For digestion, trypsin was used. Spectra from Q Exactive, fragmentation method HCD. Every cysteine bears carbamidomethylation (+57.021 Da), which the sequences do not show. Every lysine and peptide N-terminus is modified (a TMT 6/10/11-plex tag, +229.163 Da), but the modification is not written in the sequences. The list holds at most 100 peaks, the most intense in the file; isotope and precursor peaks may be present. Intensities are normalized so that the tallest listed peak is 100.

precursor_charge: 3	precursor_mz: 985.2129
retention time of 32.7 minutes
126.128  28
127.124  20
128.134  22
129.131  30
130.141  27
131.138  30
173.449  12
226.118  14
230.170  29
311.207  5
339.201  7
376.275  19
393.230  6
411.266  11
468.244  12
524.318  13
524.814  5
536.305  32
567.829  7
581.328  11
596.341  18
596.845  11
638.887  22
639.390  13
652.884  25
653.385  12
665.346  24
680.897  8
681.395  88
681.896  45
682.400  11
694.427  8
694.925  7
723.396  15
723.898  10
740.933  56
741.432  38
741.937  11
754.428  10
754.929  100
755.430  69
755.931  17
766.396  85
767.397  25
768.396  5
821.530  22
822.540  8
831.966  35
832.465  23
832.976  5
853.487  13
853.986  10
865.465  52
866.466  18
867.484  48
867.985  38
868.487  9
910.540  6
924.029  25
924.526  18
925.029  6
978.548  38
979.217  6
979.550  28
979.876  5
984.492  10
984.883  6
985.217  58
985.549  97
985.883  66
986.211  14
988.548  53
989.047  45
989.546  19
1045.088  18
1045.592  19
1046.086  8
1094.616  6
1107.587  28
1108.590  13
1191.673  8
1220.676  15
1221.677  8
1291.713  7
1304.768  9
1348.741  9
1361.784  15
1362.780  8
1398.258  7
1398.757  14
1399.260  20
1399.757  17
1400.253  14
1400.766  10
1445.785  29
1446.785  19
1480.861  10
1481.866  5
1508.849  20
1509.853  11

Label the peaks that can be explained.
376.275 (y(1)) | 536.305 (y(2)) | 665.346 (y(3)) | 766.396 (y(4)) | 865.465 (y(5)) | 978.548 (y(6)) | 1107.587 (y(7)) | 1220.676 (y(8)) | 1291.713 (y(9)) | 1348.741 (y(10)) | 1445.785 (y(11)) | 723.396 (y(11)^2) | 393.230 (b(1)) | 821.530 (b(3)) | 411.266 (b(3)^2) | 524.318 (b(5)^2) | 567.829 (b(6)^2) | 1191.673 (b(7)) | 596.341 (b(7)^2) | 1304.768 (b(8)) | 652.884 (b(8)^2) | 1361.784 (b(9)) | 681.395 (b(9)^2) | 1508.849 (b(10)) | 754.929 (b(10)^2) | 831.966 (b(12)^2) | 867.484 (b(13)^2) | 924.029 (b(14)^2) | 988.548 (b(15)^2) | 1045.088 (b(16)^2) | 1094.616 (b(17)^2) | 1480.861 (a(10)) | 979.217 (parent-H2O^3) | 985.217 (parent^3) | 226.118 (internal PGA) | 339.201 (internal PGAL) | 468.244 (internal PGALE) | 581.328 (internal PGALEL) | 230.170 (whole tag) | 126.128 (reporter) | 127.124 (reporter) | 128.134 (reporter) | 129.131 (reporter) | 130.141 (reporter) | 131.138 (reporter) | 596.845 (b(7)^2+i) | 653.385 (b(8)^2+i) | 681.896 (b(9)^2+i) | 682.400 (b(9)^2+2i) | 723.898 (y(11)^2+i) | 755.430 (b(10)^2+i) | 755.931 (b(10)^2+2i) | 767.397 (y(4)+i) | 768.396 (y(4)+2i) | 822.540 (b(3)+i) | 832.465 (b(12)^2+i) | 866.466 (y(5)+i) | 867.985 (b(13)^2+i) | 868.487 (b(13)^2+2i) | 924.526 (b(14)^2+i) | 925.029 (b(14)^2+2i) | 979.550 (y(6)+i) | 985.549 (parent^3+i) | 985.883 (parent^3+2i) | 986.211 (parent^3+3i) | 989.047 (b(15)^2+i) | 989.546 (b(15)^2+2i) | 1045.592 (b(16)^2+i) | 1046.086 (b(16)^2+2i) | 1108.590 (y(7)+i) | 1221.677 (y(8)+i) | 1362.780 (b(9)+i) | 1446.785 (y(11)+i) | 1481.866 (a(10)+i) | 1509.853 (b(10)+i)

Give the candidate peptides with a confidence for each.
1. YAKPESGIGFPGALELVTECK, very high, 99%

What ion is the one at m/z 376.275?
m/z 376.275 is assigned as y(1), that is, the last residue (K), charge 1+.

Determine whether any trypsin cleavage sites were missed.
It has none.

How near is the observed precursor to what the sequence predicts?
Expected m/z 985.2152; deviation -2.4 ppm.

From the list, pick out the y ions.
y1, y2, y3, y4, y5, y6, y7, y8, y9, y10 and y11.